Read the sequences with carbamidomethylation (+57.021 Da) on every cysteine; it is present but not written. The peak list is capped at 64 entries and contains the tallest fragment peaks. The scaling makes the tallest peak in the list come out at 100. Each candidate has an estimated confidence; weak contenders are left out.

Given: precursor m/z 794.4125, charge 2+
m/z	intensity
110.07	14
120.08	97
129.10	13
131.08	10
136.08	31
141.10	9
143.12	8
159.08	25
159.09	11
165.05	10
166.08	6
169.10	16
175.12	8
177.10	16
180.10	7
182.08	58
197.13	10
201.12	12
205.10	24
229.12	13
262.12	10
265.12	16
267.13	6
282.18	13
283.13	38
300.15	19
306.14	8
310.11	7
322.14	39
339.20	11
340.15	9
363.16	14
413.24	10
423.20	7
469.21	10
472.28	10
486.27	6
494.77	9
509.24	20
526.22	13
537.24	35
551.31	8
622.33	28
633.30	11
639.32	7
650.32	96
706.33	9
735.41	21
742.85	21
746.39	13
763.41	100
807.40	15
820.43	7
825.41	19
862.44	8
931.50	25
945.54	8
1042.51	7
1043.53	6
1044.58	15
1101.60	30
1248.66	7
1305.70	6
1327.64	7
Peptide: LNDGHLIPALGFGTY (highly likely)
PTMs: none | Calculated monoisotopic mass: 1586.8093 Da | Share of listed intensity explained: 81% | Backbone bonds with an ion: 9 of 14 | Precursor neutral mass: 1586.810 Da | Specificity: one end was not made by the enzyme | Residues whose order the peaks leave open: L1-H5, P8-A9
Fragment ions:
110.07 immonium H
120.08 immonium F
131.08 int GT-CO
136.08 immonium Y
141.10 int PA-CO
159.08 int GT
169.10 int PA
177.10 int GF-CO
182.08 y1
205.10 int GF
262.12 int GFG
265.12 y2-H2O
282.18 int IPA
283.13 y2
306.14 int FGT
310.11 int DGH
322.14 y3-H2O
339.20 int PALG
340.15 y3
363.16 int GFGT
423.20 int DGHL
469.21 y4-H2O
486.27 int PALGF
509.24 a5
526.22 y5-H2O
537.24 b5
551.31 b11^2
622.33 a6
633.30 b6-NH3
639.32 y6-H2O
650.32 b6
735.41 a7
746.39 b7-NH3
763.41 b7
807.40 y8-H2O
825.41 y8
931.50 b9
1044.58 b10
1101.60 b11
1248.66 b12
1305.70 b13

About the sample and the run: Experimental condition: material: liver. The protein sample was treated with trypsin for digestion. Peptide fragmentation: HCD.